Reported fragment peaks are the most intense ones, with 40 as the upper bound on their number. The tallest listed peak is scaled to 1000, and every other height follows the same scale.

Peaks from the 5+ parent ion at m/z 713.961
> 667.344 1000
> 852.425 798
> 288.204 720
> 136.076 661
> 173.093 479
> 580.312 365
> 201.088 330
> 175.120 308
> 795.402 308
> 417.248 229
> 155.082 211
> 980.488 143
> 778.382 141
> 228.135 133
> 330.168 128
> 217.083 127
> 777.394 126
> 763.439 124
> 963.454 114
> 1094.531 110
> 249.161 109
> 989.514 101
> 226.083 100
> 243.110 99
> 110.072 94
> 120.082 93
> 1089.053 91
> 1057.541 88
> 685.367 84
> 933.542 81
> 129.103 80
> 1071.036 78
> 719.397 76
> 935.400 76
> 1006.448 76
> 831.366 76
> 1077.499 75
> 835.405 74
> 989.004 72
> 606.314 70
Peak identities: {"175.120": "y1 +R", "288.204": "y2 +I", "417.248": "y3 +E", "580.312": "y4 +Y", "667.344": "y5 +S", "795.402": "y6 +Q", "852.425": "y7 +G", "980.488": "y8 +Q", "1094.531": "y9 +N", "777.394": "y6-H2O", "778.382": "y6-NH3", "835.405": "y7-NH3", "963.454": "y8-NH3", "1077.499": "y9-NH3", "155.082": "AT-H2O internal", "173.093": "AT internal", "228.135": "LN internal", "243.110": "NQ internal", "110.072": "H immonium", "136.076": "Y immonium"}
Plausible peptides:
- (pyro)-QYVLC(cam)AATSPAVKLHEETLTYLNQGQSYEIR | 90%
Calculated monoisotopic mass: 3564.7559 Da
Explained intensity: 75%
Bonds covered: 9 of 30
Protein: Transcription factor CP2-like protein 1 (TFCP2L1, Q9NZI6)
Residues: 48-78
Observed mass: 3564.769 Da
Order not fixed by the main ion series: Q1-L22

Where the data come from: Sample from Homo sapiens. Frag. method: HCD.